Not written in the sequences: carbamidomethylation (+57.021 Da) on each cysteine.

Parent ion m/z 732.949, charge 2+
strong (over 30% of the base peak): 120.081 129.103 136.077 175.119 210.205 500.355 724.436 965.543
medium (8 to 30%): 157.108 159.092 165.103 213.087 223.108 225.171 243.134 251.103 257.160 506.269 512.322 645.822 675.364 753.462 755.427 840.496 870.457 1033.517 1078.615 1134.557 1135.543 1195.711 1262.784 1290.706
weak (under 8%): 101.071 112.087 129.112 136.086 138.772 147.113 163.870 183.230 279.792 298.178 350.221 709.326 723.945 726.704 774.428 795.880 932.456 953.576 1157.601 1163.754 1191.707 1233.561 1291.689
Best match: RLLELGAPDIIVR [secure, 99%]
Mods: none | Formula: C66H117N19O18 | Monoisotopic mass: 1463.8824 Da | Share of listed intensity explained: 51% | Protein match: DNA-directed RNA polymerase subunit beta' (rpoC, Q18CF3)
Interpreted peaks: 112.087 (imm. R-NH3), 129.112 (a1+), 157.108 (y1-H2O+), 175.119 (y1+), 213.087 (int PD), 243.134 (int LE), 257.160 (y2-NH3+), 500.355 (y4+), 512.322 (b4+), 723.945 (parent-H2O++), 724.436 (parent-NH3++), 753.462 (b7+), 840.496 (y8+), 953.576 (y9+), 965.543 (b9+), 1078.615 (b10+), 1191.707 (b11+), 1195.711 (y11+)

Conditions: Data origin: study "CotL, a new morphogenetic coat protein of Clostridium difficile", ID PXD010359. The sample comes from Clostridioides difficile 630. Spore protein pellets in 8 M urea/100 mM NH4HCO3, sonicated, reduced (TCEP), alkylated (iodoacetamide), digested with Lys-C then trypsin, C18 desalted; nLC-1000 coupled to Q Exactive HF, DDA. Sample details: strain: 630; material: spores; extract: total spore proteins, urea 8 M. Enzyme: trypsin. Which instrument and fragmentation? Q Exactive HF and HCD.